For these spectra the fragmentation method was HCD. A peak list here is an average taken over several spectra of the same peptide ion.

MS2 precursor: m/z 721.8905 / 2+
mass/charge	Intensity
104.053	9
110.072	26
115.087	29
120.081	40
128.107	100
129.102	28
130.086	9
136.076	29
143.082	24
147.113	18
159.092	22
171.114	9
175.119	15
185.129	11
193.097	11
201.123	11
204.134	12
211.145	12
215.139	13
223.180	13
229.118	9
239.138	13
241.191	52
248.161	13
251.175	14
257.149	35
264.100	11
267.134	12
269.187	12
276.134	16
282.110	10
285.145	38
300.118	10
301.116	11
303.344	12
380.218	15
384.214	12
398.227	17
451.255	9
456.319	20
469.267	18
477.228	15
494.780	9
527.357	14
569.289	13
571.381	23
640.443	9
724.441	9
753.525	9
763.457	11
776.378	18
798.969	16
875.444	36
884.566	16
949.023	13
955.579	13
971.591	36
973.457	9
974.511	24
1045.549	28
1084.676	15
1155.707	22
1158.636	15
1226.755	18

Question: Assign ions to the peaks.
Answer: 147.113 y1, 477.228 y4, 776.378 y7, 875.444 y8, 974.511 y9, 1045.549 y10, 1158.636 y11, 285.145 b2, 398.227 b3, 469.267 b4, 129.102 y1-H2O, 130.086 y1-NH3, 267.134 b2-H2O, 380.218 b3-H2O, 451.255 b4-H2O, 257.149 a2

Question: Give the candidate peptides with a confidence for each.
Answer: (+42.01)-EILAVVEAVSNEK (0.99)

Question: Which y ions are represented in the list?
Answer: y1, y4, y7, y8, y9, y10 and y11.

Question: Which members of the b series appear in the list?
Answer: b2, b3 and b4.

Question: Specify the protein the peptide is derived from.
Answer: Transcription termination/antitermination protein NusA (nusA, P0AFF6), residues 4 to 16.